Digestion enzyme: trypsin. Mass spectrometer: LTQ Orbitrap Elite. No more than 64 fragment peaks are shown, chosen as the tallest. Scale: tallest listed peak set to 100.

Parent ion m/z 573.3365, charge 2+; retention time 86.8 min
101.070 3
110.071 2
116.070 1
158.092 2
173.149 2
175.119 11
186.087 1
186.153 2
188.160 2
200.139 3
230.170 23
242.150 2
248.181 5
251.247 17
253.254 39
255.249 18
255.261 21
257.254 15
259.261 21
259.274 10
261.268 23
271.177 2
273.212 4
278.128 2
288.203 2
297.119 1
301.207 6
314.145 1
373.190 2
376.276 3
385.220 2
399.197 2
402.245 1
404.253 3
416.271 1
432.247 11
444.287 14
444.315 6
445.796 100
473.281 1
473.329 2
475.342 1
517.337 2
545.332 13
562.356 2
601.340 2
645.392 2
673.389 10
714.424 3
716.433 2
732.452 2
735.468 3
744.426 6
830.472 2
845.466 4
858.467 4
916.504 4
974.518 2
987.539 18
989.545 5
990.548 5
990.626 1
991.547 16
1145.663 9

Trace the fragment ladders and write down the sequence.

Neutral mass 1144.658 Da (precursor m/z 573.3365, 2+).

With water plus a proton (19.018) as the starting point, the y ladder from the C-terminus reads:
y1 175.119: +156.101 = R
y2 288.203: +113.084 = L/I
y3 402.245: +114.042 = N
y4 473.281: +71.036 = A
y5 601.340: +128.059 = Q
y6 714.424: +113.084 = L/I
y7 845.466: +131.042 = M
Last y ion to whole peptide (MH+): 300.20 = A with the terminal +229.16

b series, read from the N-terminus, beginning at a proton (1.007):
b1 301.207: +300.200 = A with the terminal +229.16
b2 432.247: +131.040 = M
b3 545.332: +113.085 = L/I
b4 673.389: +128.057 = Q
b5 744.426: +71.037 = A
b6 858.467: +114.041 = N
Remainder from the last b ion to MH+ minus water: 269.19 = tentatively L/I + R, order unknown

Peptide: (tmt)-AMLQANIR | calculated mass: 1144.659 Da. Caveat: nothing in these steps tells L from I.

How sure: almost certain
Peak identities:
m/z 101.070: imm Q
m/z 158.092: y1-17
m/z 175.119: y1
m/z 230.170: whole tag
m/z 271.177: y2-17
m/z 273.212: a1
m/z 288.203: y2
m/z 301.207: b1
m/z 385.220: y3-17
m/z 402.245: y3
m/z 404.253: a2
m/z 432.247: b2
m/z 473.281: y4
m/z 517.337: a3
m/z 545.332: b3
m/z 601.340: y5
m/z 645.392: a4
m/z 673.389: b4
m/z 714.424: y6
m/z 716.433: a5
m/z 744.426: b5
m/z 830.472: a6
m/z 845.466: y7
m/z 858.467: b6
m/z 1145.663: precursor